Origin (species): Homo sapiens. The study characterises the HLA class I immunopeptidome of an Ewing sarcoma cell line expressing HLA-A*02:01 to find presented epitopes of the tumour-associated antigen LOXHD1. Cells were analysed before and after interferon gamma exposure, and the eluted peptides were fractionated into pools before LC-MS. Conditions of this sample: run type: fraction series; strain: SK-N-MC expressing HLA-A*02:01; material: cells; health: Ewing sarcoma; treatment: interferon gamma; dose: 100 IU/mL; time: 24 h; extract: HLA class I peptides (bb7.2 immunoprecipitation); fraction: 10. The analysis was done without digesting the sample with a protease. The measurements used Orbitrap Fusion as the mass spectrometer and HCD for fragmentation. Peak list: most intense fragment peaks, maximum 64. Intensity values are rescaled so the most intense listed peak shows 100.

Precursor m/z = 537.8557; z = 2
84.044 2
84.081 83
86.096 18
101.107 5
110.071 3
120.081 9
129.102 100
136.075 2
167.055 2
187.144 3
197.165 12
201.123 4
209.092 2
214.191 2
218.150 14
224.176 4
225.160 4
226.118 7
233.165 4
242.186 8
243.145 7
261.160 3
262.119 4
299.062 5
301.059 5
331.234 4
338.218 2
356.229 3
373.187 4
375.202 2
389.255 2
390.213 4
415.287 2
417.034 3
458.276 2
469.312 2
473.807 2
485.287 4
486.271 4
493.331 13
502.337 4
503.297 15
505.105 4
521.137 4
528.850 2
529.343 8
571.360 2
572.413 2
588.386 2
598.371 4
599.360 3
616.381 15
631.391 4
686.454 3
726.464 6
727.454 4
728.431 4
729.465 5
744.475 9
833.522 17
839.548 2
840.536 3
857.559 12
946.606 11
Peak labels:
imm(K-NH3): 84.081
imm(L/I): 86.096
y7: 833.522
b4: 503.297
y2: 218.150
b8^2: 493.331
b7: 857.559
y8: 946.606
imm(F): 120.081
b6: 744.475
b2: 242.186
prec-NH3^2: 529.343
b4-H2O^2: 243.145
b6-H2O: 726.464
a1: 101.107
b4-H2O: 485.287
b2-H2O: 224.176
internal FNK: 390.213
b4-NH3: 486.271
y2-NH3: 201.123
b6-NH3: 727.454
y3: 331.234
b5: 631.391
b2-NH3: 225.160
internal NKI: 356.229
b7-NH3: 840.536
y6: 686.454
internal LFN: 375.202
a2: 214.191
prec-H2O^2: 528.850
b3: 389.255
b7-H2O: 839.548
internal NKIL: 469.312
y8^2: 473.807
y5: 572.413
Ranking:
#1 KLFNKILKA (prob. 0.99)
Theoretical neutral mass: 1073.6961 Da
Precursor mass error: +0.7 ppm
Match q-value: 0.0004
Protein: KAT8 regulatory NSL complex subunit 3 (KANSL3, Q9P2N6)
Residues: 138-146
Species: Homo sapiens
Neutral mass: 1073.697 Da
Residues whose order the peaks leave open: none